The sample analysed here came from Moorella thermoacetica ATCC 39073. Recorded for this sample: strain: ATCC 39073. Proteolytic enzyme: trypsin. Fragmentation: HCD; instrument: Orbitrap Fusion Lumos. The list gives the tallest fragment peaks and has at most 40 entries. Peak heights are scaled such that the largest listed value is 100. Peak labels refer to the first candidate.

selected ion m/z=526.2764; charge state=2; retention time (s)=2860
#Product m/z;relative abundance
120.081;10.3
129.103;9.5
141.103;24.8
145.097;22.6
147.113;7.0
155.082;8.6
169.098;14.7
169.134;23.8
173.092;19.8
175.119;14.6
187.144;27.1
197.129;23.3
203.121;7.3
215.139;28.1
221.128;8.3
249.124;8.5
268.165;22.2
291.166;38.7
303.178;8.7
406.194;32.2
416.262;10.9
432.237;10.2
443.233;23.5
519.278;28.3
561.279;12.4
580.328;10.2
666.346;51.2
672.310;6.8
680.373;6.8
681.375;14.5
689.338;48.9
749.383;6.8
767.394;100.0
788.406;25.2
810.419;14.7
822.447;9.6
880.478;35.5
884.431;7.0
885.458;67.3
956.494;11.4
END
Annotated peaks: 175.12 y1 +R; 303.18 y3 +AG; 416.26 y4 +L; 680.37 y6 +TY; 215.14 a2
First choice: ELETYLAGR (0.90)
Precursor error: +3.5 ppm
Matched intensity: 8%
Bonds covered: 4 of 8
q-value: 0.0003
Residues whose order the peaks leave open: E1-E3, T4-Y5, A7-G8
Apparently also in the isolation window: ATITFIDGSK/2 at m/z 526.79, with 147.11 y1; 173.09 b2; 291.17 y3; 406.19 y4; 519.28 y5; 666.35 y6; 767.39 y7; 880.48 y8